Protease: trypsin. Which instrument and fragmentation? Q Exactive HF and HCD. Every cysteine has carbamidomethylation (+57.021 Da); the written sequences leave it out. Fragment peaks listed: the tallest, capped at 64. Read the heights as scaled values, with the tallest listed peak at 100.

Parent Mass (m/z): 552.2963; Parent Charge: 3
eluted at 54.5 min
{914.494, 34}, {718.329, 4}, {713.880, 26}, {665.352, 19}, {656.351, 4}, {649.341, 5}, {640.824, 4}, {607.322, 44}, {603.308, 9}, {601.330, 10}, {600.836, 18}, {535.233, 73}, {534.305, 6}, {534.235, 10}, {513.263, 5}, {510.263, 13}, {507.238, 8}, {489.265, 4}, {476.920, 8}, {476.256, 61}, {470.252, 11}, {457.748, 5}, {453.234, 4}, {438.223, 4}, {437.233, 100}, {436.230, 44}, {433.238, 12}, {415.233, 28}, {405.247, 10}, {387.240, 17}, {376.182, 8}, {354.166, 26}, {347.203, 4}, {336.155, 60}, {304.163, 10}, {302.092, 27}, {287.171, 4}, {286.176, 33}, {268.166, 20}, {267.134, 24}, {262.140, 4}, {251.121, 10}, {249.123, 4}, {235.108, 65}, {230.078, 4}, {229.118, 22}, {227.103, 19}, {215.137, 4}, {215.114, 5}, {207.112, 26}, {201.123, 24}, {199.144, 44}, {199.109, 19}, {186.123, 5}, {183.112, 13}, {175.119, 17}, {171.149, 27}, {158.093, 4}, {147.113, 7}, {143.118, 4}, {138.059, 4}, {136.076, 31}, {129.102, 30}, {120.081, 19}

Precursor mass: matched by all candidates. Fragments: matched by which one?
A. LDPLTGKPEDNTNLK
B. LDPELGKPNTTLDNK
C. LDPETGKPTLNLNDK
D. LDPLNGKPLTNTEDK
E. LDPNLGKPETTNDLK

The answer is C, LDPETGKPTLNLNDK.

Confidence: 90%
Ion assignments: y1-H2O at 129.102 | y1 at 147.113 | a2 at 201.123 | b2 at 229.118 | y2 at 262.140 | y3 at 376.182 | y8++ at 457.748 | y13+++ at 476.256 | y4 at 489.265 | y11++ at 600.836 | y5 at 603.308 | y12-H2O++ at 656.351 | y12++ at 665.352 | y13++ at 713.880 | y8 at 914.494